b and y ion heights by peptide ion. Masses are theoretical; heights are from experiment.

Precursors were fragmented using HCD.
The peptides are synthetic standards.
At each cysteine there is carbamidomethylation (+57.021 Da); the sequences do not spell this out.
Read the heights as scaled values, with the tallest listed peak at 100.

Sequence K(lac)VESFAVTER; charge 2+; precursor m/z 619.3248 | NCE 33
175.119	100	y1
300.192	18	b2
405.209	11	y3
405.211	11	y7^2
417.224	8	b7^2
429.234	9	b3
575.315	17	y5
722.383	16	y6
809.415	36	y7
938.458	95	y8
1037.526	14	y9

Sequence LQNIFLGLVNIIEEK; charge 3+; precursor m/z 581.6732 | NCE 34
147.113	13	y1
242.150	40	b2
276.155	34	y2
356.193	47	b3
405.198	34	y3
469.277	23	b4
518.282	58	y4
616.345	19	b5
631.366	31	y5
745.409	100	y6
786.451	32	b7
844.477	50	y7
899.535	12	b8
1014.583	27	y9
1127.667	6	y10

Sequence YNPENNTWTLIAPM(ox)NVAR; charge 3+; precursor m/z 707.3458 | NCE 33
175.119	100	y1
246.156	15	y2
278.114	25	b2
352.181	22	y6^2
375.166	10	b3
703.356	49	y6
774.393	26	y7
887.477	24	y8
1101.609	11	y10

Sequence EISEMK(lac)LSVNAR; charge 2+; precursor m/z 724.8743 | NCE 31
175.119	37	y1
243.134	19	b2
246.156	9	y2
330.166	15	b3
360.199	22	y3
430.253	7	y7^2
459.267	33	y4
495.774	18	y8^2
546.299	88	y5
590.249	4	b5
659.383	100	y6
790.365	3	b6
859.500	64	y7
903.449	1	b7
990.481	1	b8
990.540	48	y8
1119.583	11	y9
1206.615	54	y10
1319.699	1	y11

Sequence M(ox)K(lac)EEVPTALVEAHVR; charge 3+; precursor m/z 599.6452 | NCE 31
175.119	47	y1
206.127	2	y3^2
241.645	8	y4^2
274.187	1	y2
306.167	7	y5^2
348.159	24	b2
355.701	21	y6^2
401.686	2	b6^2
411.246	11	y3
412.243	8	y7^2
447.761	4	y8^2
452.210	10	b7^2
477.201	6	b3
482.283	28	y4
544.271	7	b9^2
546.812	43	y10^2
596.346	3	y11^2
606.244	15	b4
611.326	100	y5
658.326	4	b11^2
693.845	10	b12^2
705.312	52	b5
710.394	90	y6
725.388	3	y13^2
811.908	1	b14^2
823.478	34	y7
825.446	1	y14^2
894.516	14	y8
974.450	24	b8
995.563	10	y9
1087.534	2	b9
1092.616	12	y10
1315.645	1	b11

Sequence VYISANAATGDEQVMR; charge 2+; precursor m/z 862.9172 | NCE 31
175.119	45	y1
263.139	100	b2
306.159	8	y2
376.223	6	b3
405.228	6	y3
463.255	5	b4
533.286	12	y4
534.292	4	b5
596.275	1	y11^2
631.793	1	y12^2
648.335	5	b6
662.329	23	y5
719.372	7	b7
777.356	6	y6
813.383	1	y15^2
834.377	24	y7
891.457	1	b9
935.425	40	y8
948.479	1	b10
1006.462	58	y9
1077.499	30	y10
1191.542	41	y11
1192.548	18	b12
1262.579	17	y12
1349.611	46	y13
1462.695	14	y14

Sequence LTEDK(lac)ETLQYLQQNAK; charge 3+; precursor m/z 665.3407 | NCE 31
147.113	60	y1
215.139	86	b2
218.150	12	y2
294.659	6	y5^2
330.166	26	b5^2
332.193	25	y3
351.201	4	y6^2
432.732	16	y7^2
445.211	37	b7^2
459.209	8	b4
460.251	27	y4
565.782	7	b9^2
588.310	67	y5
659.325	24	b5
701.394	100	y6
788.367	27	b6
864.457	48	y7
889.415	30	b7
890.442	3	y14^2
992.516	29	y8
1002.499	25	b8
1105.600	6	y9
1130.558	5	b9
1293.621	2	b10

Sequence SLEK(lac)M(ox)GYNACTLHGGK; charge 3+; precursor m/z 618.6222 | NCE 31
131.081	74	y3^2
147.113	100	y1
201.123	51	b2
204.134	9	y2
256.153	5	y5^2
261.156	36	y3
306.677	5	y6^2
330.166	31	b3
339.162	2	b5^2
398.215	60	y4
511.299	9	y5
541.745	3	b9^2
589.275	6	y11^2
612.346	19	y6
677.317	6	b5
734.339	14	b6
762.850	14	y13^2
797.355	1	b13^2
897.402	4	b7
1011.445	2	b8
1177.542	1	y11

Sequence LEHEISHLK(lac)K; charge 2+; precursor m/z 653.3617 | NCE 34
147.113	12	y1
243.134	5	b2
347.229	44	y2
380.193	30	b3
423.709	6	b7^2
460.313	14	y3
509.235	20	b4
532.298	100	y8^2
580.309	14	b9^2
596.820	6	y9^2
597.372	8	y4
622.320	7	b5
684.404	22	y5
709.352	4	b6
797.488	27	y6
846.410	11	b7
926.531	33	y7
959.495	12	b8
1063.589	15	y8
1159.611	2	b9